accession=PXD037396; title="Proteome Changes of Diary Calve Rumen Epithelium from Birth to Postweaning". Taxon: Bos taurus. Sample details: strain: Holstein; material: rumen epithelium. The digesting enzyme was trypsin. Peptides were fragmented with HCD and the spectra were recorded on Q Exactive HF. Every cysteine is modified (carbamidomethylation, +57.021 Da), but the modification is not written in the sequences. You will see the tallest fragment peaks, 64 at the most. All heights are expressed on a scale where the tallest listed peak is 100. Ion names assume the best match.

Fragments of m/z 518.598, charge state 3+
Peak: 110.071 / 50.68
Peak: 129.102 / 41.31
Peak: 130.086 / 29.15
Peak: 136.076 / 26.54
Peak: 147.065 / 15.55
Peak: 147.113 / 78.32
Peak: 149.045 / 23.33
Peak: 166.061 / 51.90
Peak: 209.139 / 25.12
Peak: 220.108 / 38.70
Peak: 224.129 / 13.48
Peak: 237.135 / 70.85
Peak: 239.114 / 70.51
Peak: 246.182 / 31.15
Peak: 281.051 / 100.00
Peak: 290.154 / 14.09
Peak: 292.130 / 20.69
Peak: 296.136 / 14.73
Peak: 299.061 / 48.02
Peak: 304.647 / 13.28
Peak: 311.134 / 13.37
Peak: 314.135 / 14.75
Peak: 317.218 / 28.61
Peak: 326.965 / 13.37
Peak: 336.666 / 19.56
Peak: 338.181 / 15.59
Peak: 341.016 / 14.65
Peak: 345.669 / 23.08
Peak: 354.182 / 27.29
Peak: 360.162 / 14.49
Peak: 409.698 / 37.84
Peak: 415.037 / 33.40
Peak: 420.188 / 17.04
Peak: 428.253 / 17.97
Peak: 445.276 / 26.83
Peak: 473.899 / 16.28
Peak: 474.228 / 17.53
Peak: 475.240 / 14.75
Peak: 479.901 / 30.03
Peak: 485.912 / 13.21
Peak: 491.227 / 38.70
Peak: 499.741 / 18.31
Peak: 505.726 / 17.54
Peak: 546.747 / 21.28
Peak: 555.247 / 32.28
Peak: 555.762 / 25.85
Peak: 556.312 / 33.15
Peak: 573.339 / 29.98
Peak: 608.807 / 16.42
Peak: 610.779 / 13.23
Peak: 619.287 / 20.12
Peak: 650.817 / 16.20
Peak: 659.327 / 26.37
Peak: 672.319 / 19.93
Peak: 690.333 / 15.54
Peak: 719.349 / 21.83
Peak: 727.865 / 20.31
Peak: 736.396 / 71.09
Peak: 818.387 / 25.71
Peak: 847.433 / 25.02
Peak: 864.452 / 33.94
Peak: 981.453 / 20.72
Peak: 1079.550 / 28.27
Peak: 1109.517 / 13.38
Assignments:
* 110.07 = immonium H
* 129.10 = y1-H2O+
* 130.09 = y1-NH3+
* 136.08 = immonium Y
* 147.11 = y1+
* 209.14 = a2+
* 237.14 = b2+
* 239.11 = int(HT)
* 246.18 = y2+
* 292.13 = int(QY)
* 317.22 = y3+
* 336.67 = b6-H2O++
* 338.18 = b3+
* 345.67 = b6++
* 409.70 = b7++
* 420.19 = int(QQY)
* 428.25 = y4-NH3+
* 445.28 = y4+
* 475.24 = b4+
* 491.23 = b8++
* 546.75 = b9-NH3++
* 556.31 = y5-NH3+
* 573.34 = y5+
* 608.81 = y10++
* 610.78 = b10-NH3++
* 619.29 = b10++
* 650.82 = y11-NH3++
* 659.33 = y11++
* 672.32 = b6-H2O+
* 690.33 = b6+
* 719.35 = y12-NH3++
* 727.87 = y12++
* 736.40 = y6+
* 818.39 = b7+
* 847.43 = y7-NH3+
* 864.45 = y7+
* 981.45 = b8+
* 1079.55 = y9+
* 1109.52 = b9+
Call: VHTHSQQYQQAVK, 0.99
Elemental formula: C67H104N22O21
Theoretical neutral mass: 1552.7746 Da
Bond coverage: 11 of 12
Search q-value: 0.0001
Source protein: Periplakin (PPL, F1N2K8)
Location: 899-911
Taxon: Bos taurus